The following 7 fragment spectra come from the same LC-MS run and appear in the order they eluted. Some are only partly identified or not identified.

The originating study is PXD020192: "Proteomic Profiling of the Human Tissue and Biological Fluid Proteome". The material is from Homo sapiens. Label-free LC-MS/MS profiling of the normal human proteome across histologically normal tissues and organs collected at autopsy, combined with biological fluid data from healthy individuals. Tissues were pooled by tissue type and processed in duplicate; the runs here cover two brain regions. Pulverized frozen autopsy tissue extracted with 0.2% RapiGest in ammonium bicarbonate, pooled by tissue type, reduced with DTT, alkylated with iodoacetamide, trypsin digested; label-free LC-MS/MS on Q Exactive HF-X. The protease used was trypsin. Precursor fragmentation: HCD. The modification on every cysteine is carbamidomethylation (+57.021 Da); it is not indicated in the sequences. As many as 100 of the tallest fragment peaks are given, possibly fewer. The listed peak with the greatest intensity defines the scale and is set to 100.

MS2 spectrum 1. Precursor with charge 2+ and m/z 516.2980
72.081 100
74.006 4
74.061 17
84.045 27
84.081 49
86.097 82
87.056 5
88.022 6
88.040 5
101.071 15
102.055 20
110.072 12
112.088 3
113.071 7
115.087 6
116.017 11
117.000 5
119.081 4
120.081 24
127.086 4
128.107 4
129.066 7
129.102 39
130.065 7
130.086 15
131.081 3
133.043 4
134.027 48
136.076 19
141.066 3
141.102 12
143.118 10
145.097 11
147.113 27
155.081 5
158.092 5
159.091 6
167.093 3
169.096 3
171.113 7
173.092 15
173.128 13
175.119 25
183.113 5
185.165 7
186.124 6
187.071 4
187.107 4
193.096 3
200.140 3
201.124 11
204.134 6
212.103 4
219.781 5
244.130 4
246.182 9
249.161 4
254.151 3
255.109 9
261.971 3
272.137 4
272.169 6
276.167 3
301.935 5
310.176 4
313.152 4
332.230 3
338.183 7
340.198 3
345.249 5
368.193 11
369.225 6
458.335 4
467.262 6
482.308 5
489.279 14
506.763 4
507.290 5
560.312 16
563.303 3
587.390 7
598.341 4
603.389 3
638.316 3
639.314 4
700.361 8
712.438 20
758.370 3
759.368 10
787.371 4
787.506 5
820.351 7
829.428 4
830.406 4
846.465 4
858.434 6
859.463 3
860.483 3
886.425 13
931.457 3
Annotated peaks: no ion series assigned
Proposed peptides: no peptide assigned

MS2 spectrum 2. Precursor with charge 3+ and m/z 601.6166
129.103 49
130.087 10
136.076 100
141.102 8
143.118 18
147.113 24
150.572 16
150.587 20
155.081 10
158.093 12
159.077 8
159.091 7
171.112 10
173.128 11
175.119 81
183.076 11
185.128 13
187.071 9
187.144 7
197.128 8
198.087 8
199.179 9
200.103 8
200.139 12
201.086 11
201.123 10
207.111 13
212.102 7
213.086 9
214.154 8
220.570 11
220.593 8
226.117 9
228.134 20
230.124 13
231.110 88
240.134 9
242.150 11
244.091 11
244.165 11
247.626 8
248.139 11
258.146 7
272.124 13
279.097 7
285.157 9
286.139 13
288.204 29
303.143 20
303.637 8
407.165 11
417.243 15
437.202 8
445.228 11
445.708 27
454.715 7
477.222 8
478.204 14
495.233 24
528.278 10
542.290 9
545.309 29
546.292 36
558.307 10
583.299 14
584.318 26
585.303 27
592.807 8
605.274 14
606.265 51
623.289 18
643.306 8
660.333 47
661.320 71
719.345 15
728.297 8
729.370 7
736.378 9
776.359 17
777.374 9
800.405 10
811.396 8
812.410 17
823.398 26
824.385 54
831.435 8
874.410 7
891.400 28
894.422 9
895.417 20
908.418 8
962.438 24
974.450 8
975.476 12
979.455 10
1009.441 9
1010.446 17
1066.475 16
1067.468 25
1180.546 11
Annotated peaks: {"imm(Y)": 136.076, "y1": 175.119, "y5": 661.320, "y6": 824.385, "b6-NH3": 606.265, "y4": 546.292, "y2": 288.204, "b9-NH3": 891.400, "b9-H2O^2": 445.708, "y9": 1067.468, "b5": 495.233, "b10-NH3": 962.438, "b6-H2O^2": 303.143, "y7": 895.417, "b6": 623.289, "internal LG-CO": 143.118, "y8": 1010.446, "b8-NH3": 776.359, "y3": 417.243, "b7-NH3": 719.345, "b6-H2O": 605.274, "b5-NH3": 478.204, "internal LGD": 286.139, "y1-NH3": 158.093, "b2-NH3": 183.076, "internal QL": 242.150, "b4-NH3": 407.165, "y10": 1180.546, "b10": 979.455, "y4-H2O": 528.278, "internal LG": 171.112, "internal DA": 187.071, "b7": 736.378, "b5-H2O": 477.222, "y5-H2O": 643.306, "b9": 908.418, "b6-NH3^2": 303.637, "internal AS": 159.077, "b2": 200.103, "internal QL-CO": 214.154, "b9^2": 454.715, "internal YD": 279.097}
Proposed peptides:
1) QASHAQLGDAYDQ(deam)EIR: fairly confident

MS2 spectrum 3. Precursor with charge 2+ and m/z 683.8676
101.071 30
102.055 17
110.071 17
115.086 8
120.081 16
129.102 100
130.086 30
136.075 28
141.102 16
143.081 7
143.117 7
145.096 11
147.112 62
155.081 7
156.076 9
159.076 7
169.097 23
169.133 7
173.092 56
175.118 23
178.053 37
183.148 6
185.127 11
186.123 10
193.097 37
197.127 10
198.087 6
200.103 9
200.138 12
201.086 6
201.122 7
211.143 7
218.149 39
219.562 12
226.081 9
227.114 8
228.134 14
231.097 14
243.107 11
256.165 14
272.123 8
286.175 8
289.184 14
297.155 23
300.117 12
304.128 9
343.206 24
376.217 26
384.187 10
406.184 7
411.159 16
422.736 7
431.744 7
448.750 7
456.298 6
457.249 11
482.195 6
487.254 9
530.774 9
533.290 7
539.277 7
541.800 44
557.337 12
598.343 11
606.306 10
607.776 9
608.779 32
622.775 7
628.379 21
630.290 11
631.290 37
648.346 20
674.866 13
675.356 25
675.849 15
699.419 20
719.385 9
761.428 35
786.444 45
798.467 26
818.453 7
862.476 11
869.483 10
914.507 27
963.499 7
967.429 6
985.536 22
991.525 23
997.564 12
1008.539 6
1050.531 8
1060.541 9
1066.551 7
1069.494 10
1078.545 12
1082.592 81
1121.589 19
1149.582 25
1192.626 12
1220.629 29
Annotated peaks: no ion series assigned
Proposed peptides: unidentified

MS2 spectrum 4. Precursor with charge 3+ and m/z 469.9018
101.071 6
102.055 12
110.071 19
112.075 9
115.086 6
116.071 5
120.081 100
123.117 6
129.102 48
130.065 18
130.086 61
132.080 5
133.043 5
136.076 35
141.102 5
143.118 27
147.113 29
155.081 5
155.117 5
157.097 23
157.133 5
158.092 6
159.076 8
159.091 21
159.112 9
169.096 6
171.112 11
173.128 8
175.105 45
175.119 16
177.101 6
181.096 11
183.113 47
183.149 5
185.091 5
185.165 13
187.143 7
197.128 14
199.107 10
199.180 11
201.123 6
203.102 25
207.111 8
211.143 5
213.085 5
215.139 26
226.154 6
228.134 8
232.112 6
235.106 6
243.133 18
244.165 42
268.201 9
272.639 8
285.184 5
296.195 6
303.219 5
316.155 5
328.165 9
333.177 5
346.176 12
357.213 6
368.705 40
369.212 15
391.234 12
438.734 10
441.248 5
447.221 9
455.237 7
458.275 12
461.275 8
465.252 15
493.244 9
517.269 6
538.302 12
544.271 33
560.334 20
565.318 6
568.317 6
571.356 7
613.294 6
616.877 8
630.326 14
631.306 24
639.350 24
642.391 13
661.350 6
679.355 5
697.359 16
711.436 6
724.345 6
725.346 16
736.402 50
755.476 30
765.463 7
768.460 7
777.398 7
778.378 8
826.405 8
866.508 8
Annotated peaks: {"imm(F)": 120.081, "y1-NH3": 130.086, "y1-H2O": 129.102, "y5": 544.271, "y1": 147.113, "y6": 631.306, "imm(W)": 159.091, "b5": 630.326, "imm(E)": 102.055, "y4": 447.221, "y7": 778.378, "y5^2": 272.639, "b6": 777.398, "b5-NH3": 613.294, "b3": 357.213, "y3": 333.177, "y6^2": 316.155}
Proposed peptides:
1) KDISWFSPNGEK: confident

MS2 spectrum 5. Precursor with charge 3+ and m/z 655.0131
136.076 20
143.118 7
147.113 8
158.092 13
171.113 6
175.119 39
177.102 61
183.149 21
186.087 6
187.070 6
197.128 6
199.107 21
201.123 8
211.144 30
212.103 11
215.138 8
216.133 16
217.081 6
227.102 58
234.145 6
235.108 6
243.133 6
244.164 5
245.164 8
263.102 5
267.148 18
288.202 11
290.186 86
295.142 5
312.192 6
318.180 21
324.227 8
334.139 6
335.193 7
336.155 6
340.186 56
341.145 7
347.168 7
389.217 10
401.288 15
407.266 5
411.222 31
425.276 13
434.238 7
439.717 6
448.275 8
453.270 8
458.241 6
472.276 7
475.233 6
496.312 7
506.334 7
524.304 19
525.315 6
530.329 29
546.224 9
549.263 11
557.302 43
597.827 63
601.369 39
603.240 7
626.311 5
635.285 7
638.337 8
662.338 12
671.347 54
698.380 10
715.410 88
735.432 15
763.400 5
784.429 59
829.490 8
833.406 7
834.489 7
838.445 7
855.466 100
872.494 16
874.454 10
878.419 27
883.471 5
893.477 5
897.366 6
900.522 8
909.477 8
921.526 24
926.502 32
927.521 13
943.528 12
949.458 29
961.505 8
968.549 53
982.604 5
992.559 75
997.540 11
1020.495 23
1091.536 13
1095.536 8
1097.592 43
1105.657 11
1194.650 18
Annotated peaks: {"y7-NH3": 855.466, "y6": 715.410, "y5": 601.369, "y1": 175.119, "y8-NH3": 926.502, "y4": 530.329, "b9": 949.458, "b8": 878.419, "b10": 1020.495, "b2-NH3": 199.107, "y7": 872.494, "b2": 216.133, "y3": 401.288, "b11": 1091.536, "y1-NH3": 158.092, "b6": 662.338, "y8": 943.528, "y2": 288.202, "b5": 549.263, "y9-NH3": 997.540, "y16^2": 874.454, "y6-NH3": 698.380, "y8^2": 472.276, "b4": 434.238, "b8^2": 439.717, "b9^2": 475.233, "internal FAD": 334.139, "b7": 763.400}
Proposed peptides:
1) SKFADLTDAAAR(cit)NAELLR: fairly confident

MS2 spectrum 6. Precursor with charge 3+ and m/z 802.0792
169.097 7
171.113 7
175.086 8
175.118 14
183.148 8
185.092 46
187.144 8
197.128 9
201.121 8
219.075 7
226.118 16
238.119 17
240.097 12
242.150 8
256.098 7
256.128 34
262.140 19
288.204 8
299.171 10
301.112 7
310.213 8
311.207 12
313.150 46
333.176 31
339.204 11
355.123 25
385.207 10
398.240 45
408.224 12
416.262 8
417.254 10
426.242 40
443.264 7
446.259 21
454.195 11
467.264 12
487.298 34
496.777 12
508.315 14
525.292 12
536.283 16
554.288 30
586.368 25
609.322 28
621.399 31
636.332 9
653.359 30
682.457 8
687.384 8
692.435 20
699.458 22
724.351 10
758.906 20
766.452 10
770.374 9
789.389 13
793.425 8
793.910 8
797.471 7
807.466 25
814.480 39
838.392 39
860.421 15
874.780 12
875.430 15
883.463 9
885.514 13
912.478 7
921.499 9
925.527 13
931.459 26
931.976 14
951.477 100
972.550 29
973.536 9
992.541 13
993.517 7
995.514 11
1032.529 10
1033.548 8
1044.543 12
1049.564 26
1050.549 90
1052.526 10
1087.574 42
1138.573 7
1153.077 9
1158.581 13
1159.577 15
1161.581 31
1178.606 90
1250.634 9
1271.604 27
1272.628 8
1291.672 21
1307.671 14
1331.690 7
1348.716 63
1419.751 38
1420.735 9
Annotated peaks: no ion series assigned
Proposed peptides: no reliable match

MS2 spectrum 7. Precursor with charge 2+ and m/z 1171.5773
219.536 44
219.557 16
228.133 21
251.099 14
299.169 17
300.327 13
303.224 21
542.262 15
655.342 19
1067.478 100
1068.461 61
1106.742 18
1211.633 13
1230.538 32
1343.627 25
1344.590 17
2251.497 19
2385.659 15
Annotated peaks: {"y9": 1067.478, "y10": 1230.538, "y11": 1343.627, "b2": 228.133, "b6": 655.342, "b3": 299.169, "b5": 542.262}
Proposed peptides:
1) NLAENISRVLYPNDNFFEGK isolated at M+2: tentative
2) NLAENISRVLYPN(deam)DNFFEGK isolated at M+1: doubtful
3) NLAENISRVLYPNDN(deam)FFEGK isolated at M+1: doubtful
4) NLAEN(deam)ISRVLYPNDNFFEGK isolated at M+1: doubtful
The 1 Da shift has two readings: isotope or deamidation.